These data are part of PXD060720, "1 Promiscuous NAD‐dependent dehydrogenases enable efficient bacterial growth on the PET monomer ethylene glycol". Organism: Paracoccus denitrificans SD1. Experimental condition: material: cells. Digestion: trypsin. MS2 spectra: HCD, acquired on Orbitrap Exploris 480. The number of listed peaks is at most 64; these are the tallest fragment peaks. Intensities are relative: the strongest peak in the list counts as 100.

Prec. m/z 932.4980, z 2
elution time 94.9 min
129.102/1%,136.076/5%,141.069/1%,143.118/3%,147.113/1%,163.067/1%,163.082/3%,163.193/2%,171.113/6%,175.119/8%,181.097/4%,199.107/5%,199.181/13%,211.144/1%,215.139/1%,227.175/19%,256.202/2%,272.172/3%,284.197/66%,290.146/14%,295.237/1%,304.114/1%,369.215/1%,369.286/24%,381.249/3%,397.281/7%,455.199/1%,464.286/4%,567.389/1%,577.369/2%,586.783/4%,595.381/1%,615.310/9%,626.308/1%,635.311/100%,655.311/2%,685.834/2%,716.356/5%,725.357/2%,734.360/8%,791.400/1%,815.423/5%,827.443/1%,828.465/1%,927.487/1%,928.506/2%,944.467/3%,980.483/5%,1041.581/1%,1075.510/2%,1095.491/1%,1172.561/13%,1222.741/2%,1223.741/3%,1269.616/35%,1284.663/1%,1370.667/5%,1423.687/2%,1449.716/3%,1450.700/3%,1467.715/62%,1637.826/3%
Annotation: y1+ +R at 175.119 | y2+ +D at 290.146 | y5+ +PLD at 615.310 | y6+ +T at 716.356 | y7+ +V at 815.423 | y8+ +E at 944.467 | y9+ +M at 1075.510 | y10+ +P at 1172.561 | y10++ at 586.783 | y11+ +P at 1269.616 | y11++ at 635.311 | y12+ +T at 1370.667 | y12++ at 685.834 | y13+ +P at 1467.715 | y13++ at 734.360 | y15+ +GL at 1637.826 | b2+ +IL at 227.175 | b3+ +G at 284.197 | b4+ +L at 397.281 | b6+ +PT at 595.381 | y11-H2O++ at 626.308 | y13-H2O+ at 1449.716 | y13-NH3+ at 1450.700 | y13-H2O++ at 725.357 | b6-H2O+ at 577.369 | a2+ at 199.181 | a3+ at 256.202 | a4+ at 369.286 | a6+ at 567.389 | int LG-CO at 143.118 | int LG at 171.113 | int PT-H2O at 181.097 | int PT at 199.107 | int LP at 211.144 | int GLPT at 369.215 | int LGLP at 381.249 | int PPME at 455.199 | int PPMEVT at 655.311
Top candidate: ILGLPTPPMEVTPLDDR
Assignment confidence: almost certain
Mods: none
Formula: C83H138N20O26S
Calculated mass: 1862.9812 Da
Mass error: +0.1 ppm
Share of listed intensity explained: 90%
Bond coverage: 13 of 16
Taxon: Paracoccus denitrificans
Stretches of unproven order: P13-D15